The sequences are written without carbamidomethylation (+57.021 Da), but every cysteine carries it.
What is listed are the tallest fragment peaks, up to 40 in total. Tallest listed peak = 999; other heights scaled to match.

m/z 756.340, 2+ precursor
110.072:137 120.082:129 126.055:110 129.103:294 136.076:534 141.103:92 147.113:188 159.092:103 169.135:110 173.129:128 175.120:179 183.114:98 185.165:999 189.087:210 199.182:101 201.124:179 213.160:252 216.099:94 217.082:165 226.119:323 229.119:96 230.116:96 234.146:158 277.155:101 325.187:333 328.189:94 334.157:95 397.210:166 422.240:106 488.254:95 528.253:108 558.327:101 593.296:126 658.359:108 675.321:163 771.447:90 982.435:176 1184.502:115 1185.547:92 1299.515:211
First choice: VLDSDGSYFMYSK, probability 99%
Elemental formula: C68H98N14O23S; Share of listed intensity explained: 55%; Bond coverage: 8 of 12; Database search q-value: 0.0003; Precursor neutral mass: 1510.665 Da; Termini: one end was not made by the enzyme; Stretches of unproven order: V1-L2, S4-D5, G6-Y8
Peak assignments: a2 185.165; imm. Y 136.076; y1-18 129.103; b2 213.160; y11 1299.515; y1 147.113; internal LD-28 201.124; y8 982.435; y3 397.210; y5 675.321; y2 234.146; imm. F 120.082; y10 1184.502; y4 528.253; internal LD 229.119; b3 328.189

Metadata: Protein digestion was performed with trypsin. Measured on Q Exactive HF (HCD).